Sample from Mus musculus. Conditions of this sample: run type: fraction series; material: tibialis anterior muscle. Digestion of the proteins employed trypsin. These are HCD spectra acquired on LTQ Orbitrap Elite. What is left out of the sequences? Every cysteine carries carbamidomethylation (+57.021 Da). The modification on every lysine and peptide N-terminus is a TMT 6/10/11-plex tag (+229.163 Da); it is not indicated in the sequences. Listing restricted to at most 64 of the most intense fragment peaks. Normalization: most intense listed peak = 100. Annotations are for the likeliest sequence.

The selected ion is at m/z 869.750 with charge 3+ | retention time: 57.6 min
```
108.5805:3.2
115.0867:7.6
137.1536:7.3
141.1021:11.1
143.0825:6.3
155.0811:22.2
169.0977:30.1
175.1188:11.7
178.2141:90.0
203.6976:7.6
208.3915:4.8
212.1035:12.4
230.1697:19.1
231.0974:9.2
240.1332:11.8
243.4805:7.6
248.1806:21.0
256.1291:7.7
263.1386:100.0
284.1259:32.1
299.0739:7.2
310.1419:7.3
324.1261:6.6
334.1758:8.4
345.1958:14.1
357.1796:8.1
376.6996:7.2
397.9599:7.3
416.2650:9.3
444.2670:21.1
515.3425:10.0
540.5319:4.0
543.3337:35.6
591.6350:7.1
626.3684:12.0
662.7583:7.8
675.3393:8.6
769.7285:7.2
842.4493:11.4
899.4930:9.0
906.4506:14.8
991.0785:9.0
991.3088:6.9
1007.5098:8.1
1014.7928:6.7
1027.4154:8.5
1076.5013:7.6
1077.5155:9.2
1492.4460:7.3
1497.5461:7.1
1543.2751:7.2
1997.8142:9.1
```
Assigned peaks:
mz,ion
263.1386,y2
334.1758,y3
345.1958,b1
444.2670,b2
543.3337,b3
906.4506,b6
1007.5098,b7
626.3684,b4-CH4SO
842.4493,b6-CH4SO
1076.5013,b8-H2O
416.2650,a2
515.3425,a3
212.1035,int GPG
240.1332,int PAA
284.1259,int PGE
230.1697,whole tag
Plausible peptides:
1) DVVM[Oxidation]TDTSITEEQAGPGEPAAPF, very likely, 90%
Modified residues: oxidation on M4
Formula: C109[13C]4H176N25[15N]O42S
Calculated mass: 2606.2261 Da
Share of listed intensity explained: 45%
Cleavages seen: 7 of 22
Precursor neutral mass: 2606.228 Da
Stretches of unproven order: M4-D6, S8-A20, P22-F23